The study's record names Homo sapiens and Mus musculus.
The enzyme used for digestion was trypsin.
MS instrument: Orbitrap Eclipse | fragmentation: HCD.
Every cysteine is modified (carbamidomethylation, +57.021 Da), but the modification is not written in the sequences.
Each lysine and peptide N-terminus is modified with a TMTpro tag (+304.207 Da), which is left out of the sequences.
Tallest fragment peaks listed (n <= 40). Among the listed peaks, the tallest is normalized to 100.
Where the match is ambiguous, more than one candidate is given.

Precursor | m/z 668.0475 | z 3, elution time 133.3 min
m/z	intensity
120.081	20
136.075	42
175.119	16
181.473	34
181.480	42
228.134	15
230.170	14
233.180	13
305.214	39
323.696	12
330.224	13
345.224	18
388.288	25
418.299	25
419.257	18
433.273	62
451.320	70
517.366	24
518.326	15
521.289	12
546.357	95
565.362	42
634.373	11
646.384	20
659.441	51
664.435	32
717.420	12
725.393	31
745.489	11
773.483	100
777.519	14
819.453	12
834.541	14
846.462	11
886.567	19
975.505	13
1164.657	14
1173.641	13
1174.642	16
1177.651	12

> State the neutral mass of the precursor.
2001.121 Da = 3 × (m/z − 1.00728).

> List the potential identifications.
QILNIYDLCNK (near certain)

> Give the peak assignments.
y1 at 451.320 | y2 at 565.362 | y3 at 725.393 | b1 at 433.273 | b2 at 546.357 | b3 at 659.441 | b4 at 773.483 | b5 at 886.567 | b7 at 1164.657 | a4 at 745.489 | int. LN at 228.134 | imm Y at 136.075 | whole tag at 305.214

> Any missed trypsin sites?
It has none.

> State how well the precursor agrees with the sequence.
By calculation the m/z is 668.0478, which means an error of -0.4 ppm.

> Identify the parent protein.
Vacuolar protein sorting-associated protein 11 homolog (VPS11, Q9H270, Homo sapiens), residues 309 to 319; number of other genes with the same peptide: 1.

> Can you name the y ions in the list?
y1, y2 and y3.